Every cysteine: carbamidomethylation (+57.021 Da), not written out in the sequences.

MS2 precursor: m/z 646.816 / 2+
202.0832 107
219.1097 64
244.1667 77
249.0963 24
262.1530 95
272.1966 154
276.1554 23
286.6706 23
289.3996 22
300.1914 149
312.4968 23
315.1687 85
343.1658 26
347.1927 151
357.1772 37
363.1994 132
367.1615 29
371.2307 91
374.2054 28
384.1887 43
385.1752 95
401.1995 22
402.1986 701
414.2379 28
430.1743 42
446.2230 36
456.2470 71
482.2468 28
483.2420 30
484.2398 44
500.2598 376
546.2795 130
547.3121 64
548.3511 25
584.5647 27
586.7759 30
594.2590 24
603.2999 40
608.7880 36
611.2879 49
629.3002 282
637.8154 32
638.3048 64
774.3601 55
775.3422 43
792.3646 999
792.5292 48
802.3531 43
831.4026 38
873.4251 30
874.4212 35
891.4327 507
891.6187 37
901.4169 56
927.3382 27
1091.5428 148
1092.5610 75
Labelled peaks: 202.0832 (b2), 262.1530 (y2), 272.1966 (internal-K(+72.02)V-CO), 300.1914 (internal-K(+72.02)V), 315.1687 (internal-NK(+72.02)), 363.1994 (y3), 374.2054 (a3), 384.1887 (b3-H2O), 385.1752 (b3-NH3), 402.1986 (b3), 414.2379 (internal-NK(+72.02)V), 430.1743 (internal-YEH), 446.2230 (y7^2), 482.2468 (y4-H2O), 484.2398 (b4-NH3), 500.2598 (y4), 546.2795 (y8^2), 603.2999 (y9^2), 611.2879 (y5-H2O), 629.3002 (y5), 637.8154 (precursor-H2O^2), 638.3048 (precursor-NH3^2), 774.3601 (y6-H2O), 775.3422 (y6-NH3), 792.3646 (y6), 873.4251 (y7-H2O), 891.4327 (y7), 1091.5428 (y8)
Likeliest peptide: SNK(+72.02)VYEHTSR
Confidence: 0.75
Measured neutral mass: 1291.617 Da

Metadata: Species of origin: Homo sapiens. Experimental condition: strain: HepG2; material: cells; health: hepatoblastoma; genotype: SIRT1 knockout; extract: lysine lactylation peptide enrichment (pan anti-Kla). Peptides were generated by digestion with trypsin. Fragmentation was carried out by HCD, with Q Exactive HF as the instrument.